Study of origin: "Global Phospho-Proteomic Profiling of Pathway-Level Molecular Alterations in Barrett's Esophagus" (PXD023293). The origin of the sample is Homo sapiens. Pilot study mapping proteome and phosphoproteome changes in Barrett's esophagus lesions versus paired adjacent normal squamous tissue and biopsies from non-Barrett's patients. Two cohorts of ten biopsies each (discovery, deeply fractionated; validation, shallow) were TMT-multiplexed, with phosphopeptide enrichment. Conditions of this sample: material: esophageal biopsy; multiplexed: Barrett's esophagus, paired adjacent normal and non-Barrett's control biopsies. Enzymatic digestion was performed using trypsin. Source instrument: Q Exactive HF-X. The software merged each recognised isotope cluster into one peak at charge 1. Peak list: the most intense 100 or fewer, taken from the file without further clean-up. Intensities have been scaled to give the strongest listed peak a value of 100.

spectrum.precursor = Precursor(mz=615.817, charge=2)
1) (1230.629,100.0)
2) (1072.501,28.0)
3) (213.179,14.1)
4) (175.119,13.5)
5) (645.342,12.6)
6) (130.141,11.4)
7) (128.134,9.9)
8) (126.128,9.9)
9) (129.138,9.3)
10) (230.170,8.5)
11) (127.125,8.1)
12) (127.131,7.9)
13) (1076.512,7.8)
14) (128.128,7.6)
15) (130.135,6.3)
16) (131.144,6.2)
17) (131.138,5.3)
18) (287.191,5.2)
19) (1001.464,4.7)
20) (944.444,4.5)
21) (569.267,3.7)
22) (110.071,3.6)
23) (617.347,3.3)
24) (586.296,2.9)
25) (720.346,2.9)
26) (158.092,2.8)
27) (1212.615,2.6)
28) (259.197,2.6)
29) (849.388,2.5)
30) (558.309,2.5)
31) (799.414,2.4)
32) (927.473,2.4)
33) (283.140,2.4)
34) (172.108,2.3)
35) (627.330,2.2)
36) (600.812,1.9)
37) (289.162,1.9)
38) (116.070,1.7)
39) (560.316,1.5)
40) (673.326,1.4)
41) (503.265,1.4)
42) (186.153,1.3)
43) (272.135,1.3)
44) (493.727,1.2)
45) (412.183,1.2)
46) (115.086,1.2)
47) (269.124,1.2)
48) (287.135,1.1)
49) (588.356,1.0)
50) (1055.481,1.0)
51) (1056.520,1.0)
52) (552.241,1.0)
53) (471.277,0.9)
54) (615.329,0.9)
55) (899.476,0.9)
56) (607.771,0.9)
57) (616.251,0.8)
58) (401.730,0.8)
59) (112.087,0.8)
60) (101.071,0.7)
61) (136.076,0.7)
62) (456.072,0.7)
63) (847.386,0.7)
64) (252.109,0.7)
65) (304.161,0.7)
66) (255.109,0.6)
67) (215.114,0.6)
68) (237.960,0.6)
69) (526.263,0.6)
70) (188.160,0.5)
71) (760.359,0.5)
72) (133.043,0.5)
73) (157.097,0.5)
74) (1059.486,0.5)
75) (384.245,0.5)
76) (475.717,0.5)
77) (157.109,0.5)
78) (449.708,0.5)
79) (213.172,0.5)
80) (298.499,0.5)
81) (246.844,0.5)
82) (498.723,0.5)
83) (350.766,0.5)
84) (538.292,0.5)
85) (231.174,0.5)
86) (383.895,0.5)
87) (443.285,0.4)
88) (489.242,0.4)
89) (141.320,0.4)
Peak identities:
mz,ion
175.119,y(1)
304.161,y(2)
489.242,y(4)
586.296,y(5)
673.326,y(6)
760.359,y(7)
847.386,y(8)
944.444,y(9)
287.191,b(1)
384.245,b(2)
471.277,b(3)
558.309,b(4)
645.342,b(5)
799.414,b(7)
927.473,b(8)
1056.520,b(9)
157.109,y(1)-H2O
158.092,y(1)-NH3
287.135,y(2)-NH3
569.267,y(5)-NH3
627.330,b(5)-H2O
259.197,a(1)
443.285,a(3)
617.347,a(5)
899.476,a(8)
1230.629,precursor
283.140,internal-PGQ
412.183,internal-PGQE
101.071,imm. Q
112.087,imm. R-NH3
230.170,intact tag
126.128,reporter
127.125,reporter
127.131,reporter
128.128,reporter
128.134,reporter
129.138,reporter
130.135,reporter
130.141,reporter
131.138,reporter
131.144,reporter
231.174,intact tag isotope
ID: [TMT6plex]-GPSSSPGQER
P(correct): 0.99
Modified residues: a TMT 6/10/11-plex tag on the N-terminus; Formula: C47[13C]4H84N15[15N]O19; Calculated monoisotopic mass: 1229.6203 Da; Share of listed intensity explained: 73%; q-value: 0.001; Protein match: Myosin-14 (MYH14, Q7Z406); Residues: 333-342; Observed mass: 1229.619 Da; Cleavage: one end was not made by the enzyme; Residues the ladder does not order: none